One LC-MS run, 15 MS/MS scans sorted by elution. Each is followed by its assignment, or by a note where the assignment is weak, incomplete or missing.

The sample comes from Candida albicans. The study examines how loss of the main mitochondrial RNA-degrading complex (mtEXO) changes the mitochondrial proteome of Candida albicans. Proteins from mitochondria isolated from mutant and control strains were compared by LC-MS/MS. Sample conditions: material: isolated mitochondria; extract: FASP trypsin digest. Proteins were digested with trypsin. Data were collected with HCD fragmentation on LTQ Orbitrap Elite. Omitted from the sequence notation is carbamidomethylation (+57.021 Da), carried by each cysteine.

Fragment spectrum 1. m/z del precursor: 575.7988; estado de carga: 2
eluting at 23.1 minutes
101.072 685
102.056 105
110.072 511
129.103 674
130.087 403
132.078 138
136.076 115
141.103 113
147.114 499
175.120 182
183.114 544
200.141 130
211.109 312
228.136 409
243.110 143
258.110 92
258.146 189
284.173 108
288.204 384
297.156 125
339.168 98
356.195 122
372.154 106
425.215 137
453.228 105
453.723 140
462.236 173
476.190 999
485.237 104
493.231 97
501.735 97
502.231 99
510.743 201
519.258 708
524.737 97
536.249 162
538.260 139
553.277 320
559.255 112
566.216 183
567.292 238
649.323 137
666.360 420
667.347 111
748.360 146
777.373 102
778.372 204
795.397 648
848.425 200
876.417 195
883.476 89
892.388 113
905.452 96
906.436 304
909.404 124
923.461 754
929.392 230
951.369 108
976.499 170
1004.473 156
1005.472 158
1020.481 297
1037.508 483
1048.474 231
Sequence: not identified
Neutral mass: 1149.583 Da

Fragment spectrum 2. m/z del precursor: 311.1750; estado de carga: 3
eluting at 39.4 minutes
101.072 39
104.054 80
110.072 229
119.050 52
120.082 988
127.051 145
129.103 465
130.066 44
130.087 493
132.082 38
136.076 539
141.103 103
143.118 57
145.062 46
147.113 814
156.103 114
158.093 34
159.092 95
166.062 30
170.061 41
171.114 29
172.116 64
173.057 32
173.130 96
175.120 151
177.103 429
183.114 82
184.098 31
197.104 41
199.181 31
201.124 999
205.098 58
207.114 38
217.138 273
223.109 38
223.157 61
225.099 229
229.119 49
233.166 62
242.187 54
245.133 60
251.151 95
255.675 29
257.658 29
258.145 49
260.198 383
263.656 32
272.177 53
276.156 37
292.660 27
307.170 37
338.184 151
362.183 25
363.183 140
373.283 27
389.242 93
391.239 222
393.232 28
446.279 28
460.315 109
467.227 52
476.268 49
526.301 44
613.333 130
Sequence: LGFSHLEK at M+1
Confidence: confident, 99%
Modifications: none
Neutral mass: 930.503 Da (M+1 peak)
What each peak is:
120.082 → F immonium
147.113 → y1
130.087 → y1-NH3
129.103 → y1-H2O
110.072 → H immonium
338.184 → int. SHL
613.333 → y5
389.242 → y3
143.118 → a2
467.227 → int. SHLE
258.145 → y2-H2O
526.301 → y4
130.066 → y2-NH3++
276.156 → y2
307.170 → y5++
263.656 → y4++
171.114 → b2

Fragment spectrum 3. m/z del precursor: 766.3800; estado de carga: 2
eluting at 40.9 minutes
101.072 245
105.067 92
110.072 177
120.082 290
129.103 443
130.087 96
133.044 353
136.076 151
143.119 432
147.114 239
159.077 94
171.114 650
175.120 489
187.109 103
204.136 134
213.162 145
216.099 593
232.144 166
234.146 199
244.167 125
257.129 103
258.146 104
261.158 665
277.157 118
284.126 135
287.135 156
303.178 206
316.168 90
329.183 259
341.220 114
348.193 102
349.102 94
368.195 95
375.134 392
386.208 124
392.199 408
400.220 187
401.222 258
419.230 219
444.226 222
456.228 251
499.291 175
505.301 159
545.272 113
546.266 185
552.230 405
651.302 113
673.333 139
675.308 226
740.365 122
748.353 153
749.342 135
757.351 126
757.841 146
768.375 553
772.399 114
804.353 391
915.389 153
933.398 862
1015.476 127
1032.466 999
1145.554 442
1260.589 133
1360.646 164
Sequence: VASQLVEEENEQR at M+1
Confidence: confident, 99%
Modifications: none
Neutral mass: 1530.745 Da (M+1 peak)
What each peak is:
1032.466 → y8
933.398 → y7
171.114 → b2
175.120 → y1
1145.554 → y9
143.119 → a2
804.353 → y6
329.183 → int. SQL
101.072 → Q immonium
675.308 → y5
303.178 → y2
400.220 → int. ASQL
546.266 → y4
499.291 → b5
1360.646 → y11
287.135 → int. ASQ
915.389 → y7-H2O
386.208 → b4
341.220 → int. QLV
258.146 → b3
368.195 → b4-H2O

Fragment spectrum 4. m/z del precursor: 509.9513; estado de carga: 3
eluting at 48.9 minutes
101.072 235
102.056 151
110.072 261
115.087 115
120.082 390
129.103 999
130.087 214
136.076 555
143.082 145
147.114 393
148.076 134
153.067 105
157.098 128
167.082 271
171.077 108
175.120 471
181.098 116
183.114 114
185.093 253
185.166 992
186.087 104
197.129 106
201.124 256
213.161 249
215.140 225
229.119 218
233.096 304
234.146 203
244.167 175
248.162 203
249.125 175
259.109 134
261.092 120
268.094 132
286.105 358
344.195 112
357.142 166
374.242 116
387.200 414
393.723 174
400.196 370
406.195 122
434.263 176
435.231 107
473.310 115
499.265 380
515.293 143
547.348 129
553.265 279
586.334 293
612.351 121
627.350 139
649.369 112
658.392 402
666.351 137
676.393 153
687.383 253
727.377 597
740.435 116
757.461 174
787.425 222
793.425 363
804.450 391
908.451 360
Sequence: RAGDVLDLTAKPDR at M+1
Confidence: confident, 99%
Modifications: none
Neutral mass: 1526.832 Da (M+1 peak)
What each peak is:
727.377 → b7
175.120 → y1
387.200 → y3
499.265 → b5
400.196 → b4
586.334 → y5
687.383 → y6
515.293 → y4
612.351 → b6
344.195 → y6++

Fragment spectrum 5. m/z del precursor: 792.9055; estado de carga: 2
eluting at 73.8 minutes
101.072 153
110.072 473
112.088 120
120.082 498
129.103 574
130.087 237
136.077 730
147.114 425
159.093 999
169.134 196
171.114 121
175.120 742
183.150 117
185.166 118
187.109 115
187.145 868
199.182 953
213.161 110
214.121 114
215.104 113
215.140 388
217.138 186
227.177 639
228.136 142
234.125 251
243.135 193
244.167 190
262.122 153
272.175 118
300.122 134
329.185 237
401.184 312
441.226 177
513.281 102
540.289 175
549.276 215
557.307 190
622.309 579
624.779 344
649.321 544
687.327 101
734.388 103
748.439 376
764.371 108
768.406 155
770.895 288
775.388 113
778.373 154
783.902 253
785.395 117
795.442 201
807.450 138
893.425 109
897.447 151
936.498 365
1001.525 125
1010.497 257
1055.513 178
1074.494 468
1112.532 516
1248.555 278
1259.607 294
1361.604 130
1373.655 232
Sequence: LLDAVDEHIPTPSR, carrying a sodium ion in place of a proton (+21.982 Da) at an undetermined site
Confidence: possible, 40%
Also possible: something unlisted (possible, 60%)
Neutral mass: 1583.796 Da
What each peak is:
199.182 → a2
175.120 → y1
227.177 → b2
649.321 → b6
110.072 → H immonium
936.498 → y8
1010.497 → b9-H2O
783.902 → precursor-H2O++
557.307 → y5
807.450 → y7
112.088 → R-NH3 immonium

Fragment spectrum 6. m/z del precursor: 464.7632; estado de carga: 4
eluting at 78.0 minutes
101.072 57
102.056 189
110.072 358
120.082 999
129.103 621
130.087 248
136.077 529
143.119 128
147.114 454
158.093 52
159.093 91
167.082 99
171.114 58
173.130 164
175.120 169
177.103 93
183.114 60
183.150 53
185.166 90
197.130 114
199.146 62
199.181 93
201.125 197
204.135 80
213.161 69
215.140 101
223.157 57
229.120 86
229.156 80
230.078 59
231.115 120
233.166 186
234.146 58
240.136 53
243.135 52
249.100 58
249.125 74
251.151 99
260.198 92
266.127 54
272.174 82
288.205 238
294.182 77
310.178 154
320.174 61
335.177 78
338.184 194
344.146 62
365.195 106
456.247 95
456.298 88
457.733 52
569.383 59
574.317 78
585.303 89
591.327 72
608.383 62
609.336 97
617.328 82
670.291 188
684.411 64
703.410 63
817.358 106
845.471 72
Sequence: SIHITGVSSKEDLDLIK at M+1
Confidence: probable, 90%
Modifications: none
Neutral mass: 1855.024 Da (M+1 peak)
What each peak is:
129.103 → y1-H2O
147.114 → y1
110.072 → H immonium
130.087 → y1-NH3
201.125 → b2
338.184 → b3
102.056 → E immonium
173.130 → a2
609.336 → b6
260.198 → y2
574.317 → y10++
845.471 → y7
591.327 → b6-H2O
344.146 → int. DLD
320.174 → b3-H2O
183.114 → b2-H2O

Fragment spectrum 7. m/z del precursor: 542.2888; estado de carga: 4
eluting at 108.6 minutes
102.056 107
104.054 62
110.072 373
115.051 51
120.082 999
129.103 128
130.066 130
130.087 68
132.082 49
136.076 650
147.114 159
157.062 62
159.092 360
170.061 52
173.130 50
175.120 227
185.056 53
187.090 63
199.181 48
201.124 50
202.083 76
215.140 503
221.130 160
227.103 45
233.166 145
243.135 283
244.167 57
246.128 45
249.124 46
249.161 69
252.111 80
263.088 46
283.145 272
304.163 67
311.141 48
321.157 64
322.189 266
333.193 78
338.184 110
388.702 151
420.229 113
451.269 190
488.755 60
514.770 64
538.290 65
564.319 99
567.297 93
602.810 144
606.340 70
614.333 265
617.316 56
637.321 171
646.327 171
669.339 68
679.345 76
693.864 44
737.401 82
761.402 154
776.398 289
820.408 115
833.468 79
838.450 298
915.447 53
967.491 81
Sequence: HNLQRPETVESLFYLYR at M+1
Confidence: confident, 99%
Modifications: none
Neutral mass: 2165.126 Da (M+1 peak)
What each peak is:
120.082 → F immonium
136.076 → Y immonium
110.072 → H immonium
776.398 → b13++
283.145 → int. FY-CO
614.333 → y4
175.120 → y1
451.269 → y3
646.327 → b11++
637.321 → b11-H2O++
761.402 → y5
602.810 → b10++
338.184 → y2
102.056 → E immonium
252.111 → b2
538.290 → b9++
321.157 → y2-NH3
488.755 → b8++
173.130 → int. TV-CO
201.124 → int. TV
311.141 → int. FY
227.103 → int. PE
693.864 → b12-H2O++

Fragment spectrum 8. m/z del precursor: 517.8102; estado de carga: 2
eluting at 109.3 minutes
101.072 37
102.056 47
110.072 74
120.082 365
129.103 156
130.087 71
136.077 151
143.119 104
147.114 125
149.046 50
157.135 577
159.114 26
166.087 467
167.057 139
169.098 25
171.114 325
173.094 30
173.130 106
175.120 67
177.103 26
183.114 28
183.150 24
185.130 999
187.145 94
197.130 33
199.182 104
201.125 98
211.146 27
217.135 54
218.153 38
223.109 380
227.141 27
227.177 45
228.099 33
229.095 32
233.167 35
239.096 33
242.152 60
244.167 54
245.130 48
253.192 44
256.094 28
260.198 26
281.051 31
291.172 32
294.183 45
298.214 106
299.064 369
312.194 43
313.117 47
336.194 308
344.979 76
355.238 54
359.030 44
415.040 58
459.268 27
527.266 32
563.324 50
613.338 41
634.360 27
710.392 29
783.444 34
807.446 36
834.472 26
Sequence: ILPFFATPK at M+1
Confidence: likely, 75%
Also possible: something unlisted (unlikely, 25%)
Neutral mass: 1033.606 Da (M+1 peak)
What each peak is:
120.082 → F immonium
129.103 → y1-H2O
147.114 → y1
199.182 → a2
130.087 → y1-NH3
244.167 → y2
563.324 → y5
227.177 → b2
807.446 → y7
710.392 → y6
227.141 → y2-NH3

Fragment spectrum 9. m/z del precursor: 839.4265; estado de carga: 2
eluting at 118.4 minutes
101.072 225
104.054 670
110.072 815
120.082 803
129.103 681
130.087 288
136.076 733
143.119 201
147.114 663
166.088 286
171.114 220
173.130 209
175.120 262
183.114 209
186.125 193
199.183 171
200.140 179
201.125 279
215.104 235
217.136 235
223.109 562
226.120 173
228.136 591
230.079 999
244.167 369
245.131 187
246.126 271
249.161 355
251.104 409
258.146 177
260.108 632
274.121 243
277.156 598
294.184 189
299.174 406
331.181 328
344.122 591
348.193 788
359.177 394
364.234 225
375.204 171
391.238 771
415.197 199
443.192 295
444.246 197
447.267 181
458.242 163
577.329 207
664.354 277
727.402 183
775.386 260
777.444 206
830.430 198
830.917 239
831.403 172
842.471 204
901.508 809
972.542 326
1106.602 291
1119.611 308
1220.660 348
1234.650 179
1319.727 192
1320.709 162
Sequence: NDNVQSEIICLPFK at M+1
Confidence: confident, 99%
Modifications: only the fixed ones
Neutral mass: 1676.838 Da (M+1 peak)
What each peak is:
230.079 → b2
120.082 → F immonium
391.238 → y3
129.103 → y1-H2O
147.114 → y1
277.156 → y2-NH3
344.122 → b3
443.192 → b4
1106.602 → y9
130.087 → y1-NH3
664.354 → y5
101.072 → Q immonium
777.444 → y6
415.197 → a4
294.184 → y2
1234.650 → y10

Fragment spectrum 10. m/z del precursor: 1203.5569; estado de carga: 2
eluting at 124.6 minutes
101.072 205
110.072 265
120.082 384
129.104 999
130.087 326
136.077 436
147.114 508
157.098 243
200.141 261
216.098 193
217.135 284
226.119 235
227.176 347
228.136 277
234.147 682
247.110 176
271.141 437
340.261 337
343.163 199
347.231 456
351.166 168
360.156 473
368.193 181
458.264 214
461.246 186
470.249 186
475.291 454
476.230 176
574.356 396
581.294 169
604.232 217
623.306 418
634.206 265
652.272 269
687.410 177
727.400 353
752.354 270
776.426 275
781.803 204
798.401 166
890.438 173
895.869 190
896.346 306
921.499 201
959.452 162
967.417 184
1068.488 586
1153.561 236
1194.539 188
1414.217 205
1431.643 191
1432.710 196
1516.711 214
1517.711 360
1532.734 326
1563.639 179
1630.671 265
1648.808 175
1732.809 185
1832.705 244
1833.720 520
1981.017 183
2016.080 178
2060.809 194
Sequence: VGNPFDEDTFMGAQVSDVQLSK with a sodium ion in place of a proton (+21.982 Da) (unlocalised)
Confidence: probable, 90%
Neutral mass: 2405.099 Da
What each peak is:
129.104 → a2
234.147 → y2
1068.488 → y19++
147.114 → y1
347.231 → y3
475.291 → y4
271.141 → b3
623.306 → y12-NH3++
574.356 → y5
120.082 → F immonium
130.087 → y1-NH3
896.346 → b8
228.136 → int. QV
776.426 → y7
652.272 → b6
1630.671 → b15
200.141 → int. QV-CO
157.098 → b2
458.264 → y4-NH3
101.072 → Q immonium
343.163 → int. DVQ
1194.539 → precursor-H2O++
368.193 → b4
351.166 → b4-NH3

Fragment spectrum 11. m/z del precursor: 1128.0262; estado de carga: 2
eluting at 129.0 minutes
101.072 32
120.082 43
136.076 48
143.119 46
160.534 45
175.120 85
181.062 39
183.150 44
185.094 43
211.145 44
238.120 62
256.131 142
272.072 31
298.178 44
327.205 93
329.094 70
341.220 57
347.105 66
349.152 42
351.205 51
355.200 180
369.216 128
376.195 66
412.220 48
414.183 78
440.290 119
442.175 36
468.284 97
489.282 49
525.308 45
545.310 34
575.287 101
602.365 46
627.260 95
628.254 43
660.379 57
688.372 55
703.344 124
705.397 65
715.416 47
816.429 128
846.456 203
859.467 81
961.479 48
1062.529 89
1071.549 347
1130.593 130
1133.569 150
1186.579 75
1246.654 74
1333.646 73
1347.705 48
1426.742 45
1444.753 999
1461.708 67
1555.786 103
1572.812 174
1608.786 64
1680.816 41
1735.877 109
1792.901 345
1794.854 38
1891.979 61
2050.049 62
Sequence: ECGINAFQFDPDQELLNSR at M+2
Confidence: confident, 99%
Modifications: only the fixed ones
Neutral mass: 2254.038 Da (M+2 peak)
What each peak is:
1071.549 → y9
627.260 → b6-H2O
175.120 → y1
859.467 → y7
1186.579 → y10
1333.646 → y11
329.094 → b3-H2O
1461.708 → y12
347.105 → b3
376.195 → y3
1608.786 → y13
341.220 → int. LLN
489.282 → y4
602.365 → y5
120.082 → F immonium
442.175 → b4-H2O
101.072 → Q immonium
272.072 → b2-H2O

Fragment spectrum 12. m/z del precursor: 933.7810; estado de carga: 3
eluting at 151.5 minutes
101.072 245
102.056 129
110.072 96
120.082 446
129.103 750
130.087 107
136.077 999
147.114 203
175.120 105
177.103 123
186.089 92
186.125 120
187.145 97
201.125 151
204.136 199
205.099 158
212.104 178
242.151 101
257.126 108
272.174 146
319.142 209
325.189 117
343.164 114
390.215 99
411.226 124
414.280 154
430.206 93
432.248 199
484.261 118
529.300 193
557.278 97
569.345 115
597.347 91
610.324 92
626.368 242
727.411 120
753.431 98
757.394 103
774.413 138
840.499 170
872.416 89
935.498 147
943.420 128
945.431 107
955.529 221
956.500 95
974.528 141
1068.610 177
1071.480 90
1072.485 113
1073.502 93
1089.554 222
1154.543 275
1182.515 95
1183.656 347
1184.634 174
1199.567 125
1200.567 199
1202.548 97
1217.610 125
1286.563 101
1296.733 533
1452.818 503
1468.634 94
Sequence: KLSEAPMDEESSYIQDSLNDILDGK at M+2
Confidence: probable, 90%
Modifications: none
Neutral mass: 2798.321 Da (M+2 peak)
What each peak is:
136.077 → Y immonium
129.103 → y1-H2O
101.072 → Q immonium
626.368 → b6
1089.554 → y10
147.114 → y1
1200.567 → y11-NH3
204.136 → y2
432.248 → y4
529.300 → b5
974.528 → y9
774.413 → y7
102.056 → E immonium
1217.610 → y11
186.125 → y2-H2O
343.164 → int. LND
130.087 → y1-NH3
757.394 → b7
1286.563 → b12-H2O
956.500 → y9-H2O
872.416 → b8

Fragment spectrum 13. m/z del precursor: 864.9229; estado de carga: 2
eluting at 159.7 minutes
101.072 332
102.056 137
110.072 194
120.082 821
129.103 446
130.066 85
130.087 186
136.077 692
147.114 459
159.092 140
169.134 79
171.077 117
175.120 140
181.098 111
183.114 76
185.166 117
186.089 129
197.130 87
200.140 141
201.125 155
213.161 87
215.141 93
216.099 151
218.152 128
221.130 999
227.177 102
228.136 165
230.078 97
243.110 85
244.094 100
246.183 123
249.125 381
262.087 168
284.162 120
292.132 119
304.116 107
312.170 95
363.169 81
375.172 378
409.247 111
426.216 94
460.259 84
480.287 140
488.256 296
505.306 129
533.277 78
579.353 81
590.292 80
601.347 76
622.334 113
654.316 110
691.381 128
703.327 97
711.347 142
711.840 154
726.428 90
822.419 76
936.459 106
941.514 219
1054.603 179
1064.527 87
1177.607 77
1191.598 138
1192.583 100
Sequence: TFTSDLQNMWSSLAK
Confidence: confident, 99%
Modifications: none
Neutral mass: 1727.831 Da
What each peak is:
221.130 → a2
120.082 → F immonium
147.114 → y1
129.103 → y1-H2O
249.125 → b2
101.072 → Q immonium
130.087 → y1-NH3
201.125 → y2-NH3
200.140 → y2-H2O
159.092 → W immonium
505.306 → y5
218.152 → y2
691.381 → y6
304.116 → int. TSD
936.459 → y8
1064.527 → y9
1177.607 → y10
822.419 → y7

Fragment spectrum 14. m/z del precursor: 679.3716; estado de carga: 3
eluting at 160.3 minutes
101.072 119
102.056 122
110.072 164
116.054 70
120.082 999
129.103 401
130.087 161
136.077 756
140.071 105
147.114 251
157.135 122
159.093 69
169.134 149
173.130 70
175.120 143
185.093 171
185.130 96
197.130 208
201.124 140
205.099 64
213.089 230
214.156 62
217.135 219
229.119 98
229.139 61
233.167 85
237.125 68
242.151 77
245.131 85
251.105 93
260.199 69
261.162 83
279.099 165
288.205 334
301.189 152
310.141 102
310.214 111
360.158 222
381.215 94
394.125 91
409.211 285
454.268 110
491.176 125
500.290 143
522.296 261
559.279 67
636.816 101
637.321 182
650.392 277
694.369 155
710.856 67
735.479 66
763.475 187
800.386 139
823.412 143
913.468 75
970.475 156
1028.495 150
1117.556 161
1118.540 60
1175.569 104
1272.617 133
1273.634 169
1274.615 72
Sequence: KLPDPVIPFDLYDDFIK at M+1
Confidence: confident, 99%
Modifications: none
Neutral mass: 2035.093 Da (M+1 peak)
What each peak is:
120.082 → F immonium
136.077 → Y immonium
129.103 → y1-H2O
409.211 → int. PDPV
650.392 → b6
522.296 → y4
147.114 → y1
360.158 → int. PFD
763.475 → b7
637.321 → y5
130.087 → y1-NH3
1028.495 → y8
800.386 → y6
1272.617 → y10
310.214 → int. PVI
454.268 → b4
1175.569 → y9
310.141 → int. PDP
636.816 → y10++
394.125 → int. YDD
913.468 → y7
260.199 → y2
735.479 → a7

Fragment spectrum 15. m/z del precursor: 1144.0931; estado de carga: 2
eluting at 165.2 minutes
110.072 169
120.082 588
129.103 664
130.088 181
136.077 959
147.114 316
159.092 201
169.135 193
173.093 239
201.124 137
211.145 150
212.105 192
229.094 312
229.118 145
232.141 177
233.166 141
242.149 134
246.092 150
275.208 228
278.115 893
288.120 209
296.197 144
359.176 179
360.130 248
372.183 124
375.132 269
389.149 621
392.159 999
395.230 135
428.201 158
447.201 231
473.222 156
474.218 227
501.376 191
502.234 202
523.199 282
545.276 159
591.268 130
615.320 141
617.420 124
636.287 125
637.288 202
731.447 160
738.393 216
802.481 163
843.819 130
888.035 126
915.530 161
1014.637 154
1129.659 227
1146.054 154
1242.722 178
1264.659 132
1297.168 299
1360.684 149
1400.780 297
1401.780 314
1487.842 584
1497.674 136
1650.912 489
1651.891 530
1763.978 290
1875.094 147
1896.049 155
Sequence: YNNMLYSSAIDVLADDILKK at M+1
Confidence: confident, 99%
Modifications: none
Neutral mass: 2286.172 Da (M+1 peak)
What each peak is:
392.159 → b3
136.077 → Y immonium
278.115 → b2
129.103 → y1-H2O
1487.842 → y14
1650.912 → y15
147.114 → y1
1401.780 → y13 isotope
229.094 → int. NN
1400.780 → y13
1763.978 → y16
523.199 → b4
375.132 → b3-NH3
275.208 → y2
1129.659 → y10
637.288 → b5 isotope
501.376 → y4
130.088 → y1-NH3
359.176 → int. NML
1242.722 → y11
802.481 → y7
473.222 → int. NNML
1014.637 → y9
246.092 → int. NM
229.118 → int. ID
201.124 → int. ID-CO
636.287 → b5